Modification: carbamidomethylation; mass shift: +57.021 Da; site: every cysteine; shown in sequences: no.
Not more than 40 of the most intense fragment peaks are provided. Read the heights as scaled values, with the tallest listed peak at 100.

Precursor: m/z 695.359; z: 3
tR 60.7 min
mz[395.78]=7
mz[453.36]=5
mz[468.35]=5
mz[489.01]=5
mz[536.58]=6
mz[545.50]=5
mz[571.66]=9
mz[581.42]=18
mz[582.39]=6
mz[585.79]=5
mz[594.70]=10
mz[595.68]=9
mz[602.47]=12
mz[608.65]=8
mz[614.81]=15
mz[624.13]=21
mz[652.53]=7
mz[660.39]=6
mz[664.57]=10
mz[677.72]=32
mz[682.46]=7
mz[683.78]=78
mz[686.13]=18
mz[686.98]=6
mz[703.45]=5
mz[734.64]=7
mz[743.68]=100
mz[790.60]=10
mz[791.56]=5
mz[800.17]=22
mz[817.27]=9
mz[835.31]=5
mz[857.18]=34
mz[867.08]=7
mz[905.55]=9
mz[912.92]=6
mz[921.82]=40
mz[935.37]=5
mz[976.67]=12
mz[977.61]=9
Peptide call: ELENITGHTIADSTGEIKR
ID confidence: 99%
Modifications: none
Formula: C87H146N26O33
Calculated monoisotopic mass: 2083.0546 Da
Bond coverage: 10 of 18
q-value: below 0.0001
Protein: Uncharacterized protein (NWMN_0647, A0A0H3K6N5)
Location: 22-40
Protein's organism: Staphylococcus aureus
Observed mass: 2083.055 Da
Marked peaks: y14^2 743.68, y17^2 921.82, y16^2 857.18, y15^2 800.17, b5-H2O or b11-H2O^2 581.42, y17^3 614.81, y9 976.67, y5 602.47, y7 790.60, y12^2 664.57, y8 905.55, y9 isotope 977.61, b4-H2O 468.35, y7 isotope 791.56, y9^2 489.01, y6 703.45, y8^2 453.36

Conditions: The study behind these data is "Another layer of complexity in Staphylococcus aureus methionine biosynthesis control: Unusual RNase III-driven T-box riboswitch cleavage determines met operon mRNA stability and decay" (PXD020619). The biological material was derived from Staphylococcus aureus subsp. aureus str. Newman. Experimental condition: strain: Newman; material: cells; medium: chemically defined medium without methionine; treatment: methionine addition after methionine deprivation; dose: 10 mM methionine; time: 240 min after methionine addition; method: Orbitrap Elite, label-free. Proteolysis was carried out with trypsin. Fragmentation method: CID. Fragments were measured at unit resolution, so match them within 0.5 m/z.